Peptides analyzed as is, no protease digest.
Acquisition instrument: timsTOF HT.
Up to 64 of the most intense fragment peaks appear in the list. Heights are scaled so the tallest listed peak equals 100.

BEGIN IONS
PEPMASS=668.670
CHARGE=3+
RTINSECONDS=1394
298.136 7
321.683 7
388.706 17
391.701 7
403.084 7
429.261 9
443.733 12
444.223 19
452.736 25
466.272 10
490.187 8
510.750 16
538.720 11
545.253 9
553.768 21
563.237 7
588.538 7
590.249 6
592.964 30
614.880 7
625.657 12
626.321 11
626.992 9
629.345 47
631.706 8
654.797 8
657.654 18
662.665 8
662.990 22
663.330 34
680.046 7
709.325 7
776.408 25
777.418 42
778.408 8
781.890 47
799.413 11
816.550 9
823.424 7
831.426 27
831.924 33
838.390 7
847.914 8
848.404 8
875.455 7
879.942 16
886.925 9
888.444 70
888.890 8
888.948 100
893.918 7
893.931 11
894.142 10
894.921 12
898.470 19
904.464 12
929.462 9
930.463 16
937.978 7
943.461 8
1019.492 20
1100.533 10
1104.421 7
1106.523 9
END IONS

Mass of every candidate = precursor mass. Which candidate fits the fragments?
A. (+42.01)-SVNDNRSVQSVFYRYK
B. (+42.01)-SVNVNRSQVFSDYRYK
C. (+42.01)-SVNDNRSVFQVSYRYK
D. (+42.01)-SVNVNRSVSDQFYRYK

Option D.

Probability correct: 99%
What each peak is:
388.706,y5++
444.223,y6-NH3++
452.736,y6++
466.272,y3+
545.253,y8-NH3++
553.768,y8++
625.657,y15+++
629.345,y4+
662.665,precursor-H2O+++
662.990,precursor-NH3+++
663.330,precursor-NH3+++ M+1
776.408,y5+
781.890,y12++
799.413,b7+
831.426,y13++
831.924,y13++ M+1
847.914,b14++
879.942,y14-NH3++
888.444,y14++
888.948,y14++ M+1
898.470,b8+
904.464,y6+
929.462,b15++
937.978,y15++
1019.492,y7+
1100.533,b10+
1106.523,y8+